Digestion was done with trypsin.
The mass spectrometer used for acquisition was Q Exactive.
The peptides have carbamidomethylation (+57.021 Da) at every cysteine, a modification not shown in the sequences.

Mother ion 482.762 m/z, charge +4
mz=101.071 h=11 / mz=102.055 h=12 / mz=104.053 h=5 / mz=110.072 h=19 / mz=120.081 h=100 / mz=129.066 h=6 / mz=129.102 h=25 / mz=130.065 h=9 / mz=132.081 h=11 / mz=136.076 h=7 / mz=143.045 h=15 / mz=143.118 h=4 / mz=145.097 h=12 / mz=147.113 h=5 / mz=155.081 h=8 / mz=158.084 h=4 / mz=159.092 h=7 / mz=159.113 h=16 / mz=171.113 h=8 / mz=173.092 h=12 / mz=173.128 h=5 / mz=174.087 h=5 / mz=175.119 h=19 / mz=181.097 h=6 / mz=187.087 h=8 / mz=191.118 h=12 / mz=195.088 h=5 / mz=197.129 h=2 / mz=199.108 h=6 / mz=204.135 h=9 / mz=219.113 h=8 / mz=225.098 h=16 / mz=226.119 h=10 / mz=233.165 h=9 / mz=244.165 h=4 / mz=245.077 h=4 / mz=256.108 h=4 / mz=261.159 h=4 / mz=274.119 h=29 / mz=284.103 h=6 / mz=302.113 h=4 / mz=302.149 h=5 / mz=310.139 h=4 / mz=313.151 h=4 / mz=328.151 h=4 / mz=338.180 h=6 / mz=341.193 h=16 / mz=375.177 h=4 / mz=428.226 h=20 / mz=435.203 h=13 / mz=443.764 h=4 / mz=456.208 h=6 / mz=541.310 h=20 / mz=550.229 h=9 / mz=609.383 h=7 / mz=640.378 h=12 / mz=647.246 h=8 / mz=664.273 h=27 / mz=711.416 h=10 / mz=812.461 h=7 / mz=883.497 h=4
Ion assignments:
120.081  imm(F)
129.102  y1-H2O
428.226  y4
541.310  y5
110.072  imm(H)
341.193  y3
102.055  imm(E)
640.378  y6
101.071  imm(Q)
711.416  y7
204.135  y2
812.461  y8
338.180  internal-ISH
456.208  internal-PTEQ
147.113  y1
174.087  a2
328.151  internal-PTE
313.151  b3-NH3
310.139  internal-PTE-H2O
883.497  y9
Call: NSKPTEQLFATAVISHGK
Posterior probability: 0.99
Other contenders: nothing close
Modified residues: none
Monoisotopic mass: 1927.0163 Da
Backbone bonds with an ion: 9 of 17
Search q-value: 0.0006
Residues the ladder does not order: N1-F9